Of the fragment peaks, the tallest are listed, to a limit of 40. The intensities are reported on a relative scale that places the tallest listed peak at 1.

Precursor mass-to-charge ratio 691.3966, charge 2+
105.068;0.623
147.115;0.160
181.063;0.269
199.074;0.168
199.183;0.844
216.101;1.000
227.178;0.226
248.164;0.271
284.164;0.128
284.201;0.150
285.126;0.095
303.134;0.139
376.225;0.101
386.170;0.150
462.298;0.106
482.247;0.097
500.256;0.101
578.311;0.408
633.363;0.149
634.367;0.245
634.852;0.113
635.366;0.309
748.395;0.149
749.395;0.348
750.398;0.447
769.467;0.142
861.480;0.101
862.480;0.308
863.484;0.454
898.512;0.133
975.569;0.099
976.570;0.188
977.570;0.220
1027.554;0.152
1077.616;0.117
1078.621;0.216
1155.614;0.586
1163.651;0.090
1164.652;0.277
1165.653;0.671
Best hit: LIGAEEGHITLTK
How sure: 99%
Elemental formula: C61H104N16O20
Calculated monoisotopic mass: 1380.7613 Da
Precursor mass error: +12.6 ppm
Backbone bonds with an ion: 9 of 12
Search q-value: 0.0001
From protein: Acetate kinase (ackA, A0A9Q3XVW8)
Taxon: Leuconostoc gasicomitatum
Annotated peaks: 147.115 y1, 248.164 y2, 462.298 y4, 769.467 y7, 898.512 y8, 1027.554 y9, 1155.614 y11, 578.311 y11^2, 634.852 y12^2, 227.178 b2, 284.201 b3, 199.183 a2

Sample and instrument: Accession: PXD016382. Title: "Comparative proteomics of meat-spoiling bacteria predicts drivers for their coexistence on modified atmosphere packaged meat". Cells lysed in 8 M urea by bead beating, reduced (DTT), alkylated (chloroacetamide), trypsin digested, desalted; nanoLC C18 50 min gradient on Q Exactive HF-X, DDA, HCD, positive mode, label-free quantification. Experimental condition: material: bacterial cells; medium: meat simulation medium; time: exponential growth phase. Digested with trypsin. Instrument = Q Exactive HF-X; fragmentation = HCD.